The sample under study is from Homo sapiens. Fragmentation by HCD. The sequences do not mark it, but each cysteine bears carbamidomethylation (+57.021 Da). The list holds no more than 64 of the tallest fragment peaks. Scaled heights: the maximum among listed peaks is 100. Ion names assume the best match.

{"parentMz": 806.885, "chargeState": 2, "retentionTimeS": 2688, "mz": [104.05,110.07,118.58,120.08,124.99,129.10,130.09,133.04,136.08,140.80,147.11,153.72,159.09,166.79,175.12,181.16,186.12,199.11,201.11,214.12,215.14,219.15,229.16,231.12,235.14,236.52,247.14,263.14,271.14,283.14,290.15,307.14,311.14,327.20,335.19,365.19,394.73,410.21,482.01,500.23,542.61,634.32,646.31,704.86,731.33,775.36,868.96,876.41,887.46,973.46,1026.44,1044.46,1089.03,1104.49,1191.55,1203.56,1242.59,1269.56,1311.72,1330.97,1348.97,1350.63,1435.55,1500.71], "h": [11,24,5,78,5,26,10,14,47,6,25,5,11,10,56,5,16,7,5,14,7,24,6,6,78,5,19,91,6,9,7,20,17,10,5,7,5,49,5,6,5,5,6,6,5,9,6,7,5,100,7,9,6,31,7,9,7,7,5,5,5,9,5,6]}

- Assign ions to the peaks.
  175.12 y1 +R, 290.15 y2 +D, 646.31 y5 +ENI, 775.36 y6 +E, 876.41 y7 +T, 973.46 y8 +P, 1104.49 y9 +M, 1203.56 y10 +V, 1350.63 y11 +F, 263.14 b2 +VY, 410.21 b3 +F, 235.14 a2, 199.11 int PT, 219.15 int FV-CO, 231.12 int VM, 247.14 int FV, 283.14 int YF-CO, 311.14 int YF, 104.05 M immonium, 120.08 F immonium, 136.08 Y immonium

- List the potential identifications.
  VYFVMPTEENIDR
Estimated probability: 0.99
Also possible: n/a

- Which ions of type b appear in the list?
  b2 and b3.

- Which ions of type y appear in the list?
  y1, y2, y5, y6, y7, y8, y9, y10 and y11.

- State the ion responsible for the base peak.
  The peak at m/z 973.46 is assigned to y8, which represents the last 8 residues (PTEENIDR), charge 1+.

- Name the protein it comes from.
  Sec1 family domain-containing protein 1 (SCFD1, Q8WVM8), residues 89 to 101.